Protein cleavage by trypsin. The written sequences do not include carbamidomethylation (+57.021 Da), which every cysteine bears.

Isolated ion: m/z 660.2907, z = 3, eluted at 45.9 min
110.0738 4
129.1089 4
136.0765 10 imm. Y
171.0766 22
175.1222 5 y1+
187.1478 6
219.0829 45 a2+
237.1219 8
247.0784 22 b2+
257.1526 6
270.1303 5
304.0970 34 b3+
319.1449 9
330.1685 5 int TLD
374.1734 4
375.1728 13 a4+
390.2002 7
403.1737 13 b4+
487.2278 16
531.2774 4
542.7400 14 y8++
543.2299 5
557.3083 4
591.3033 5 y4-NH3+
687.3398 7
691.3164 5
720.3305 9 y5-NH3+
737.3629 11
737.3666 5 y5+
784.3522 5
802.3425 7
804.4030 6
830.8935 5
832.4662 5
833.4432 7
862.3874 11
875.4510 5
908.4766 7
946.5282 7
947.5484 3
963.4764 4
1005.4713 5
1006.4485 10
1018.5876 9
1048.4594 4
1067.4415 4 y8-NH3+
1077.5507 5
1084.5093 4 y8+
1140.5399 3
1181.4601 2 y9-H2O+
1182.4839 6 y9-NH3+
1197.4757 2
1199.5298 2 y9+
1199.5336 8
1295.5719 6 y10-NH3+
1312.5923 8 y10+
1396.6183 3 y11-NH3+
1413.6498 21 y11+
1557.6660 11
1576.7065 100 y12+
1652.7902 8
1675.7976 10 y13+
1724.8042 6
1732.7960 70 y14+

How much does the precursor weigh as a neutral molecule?
Computed: 1977.850 Da. Method: (m/z − 1.00728) × 3.

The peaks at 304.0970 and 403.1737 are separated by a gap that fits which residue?
A gap of 99.0767 fits valine (V), residue mass 99.0684.

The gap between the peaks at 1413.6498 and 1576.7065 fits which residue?
The peaks are 163.0567 apart, matching tyrosine (Y) with residue mass 163.0633.

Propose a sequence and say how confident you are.
DMGVYTLDMTDENYRR
Match probability: 99%

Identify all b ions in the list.
b2, b3 and b4.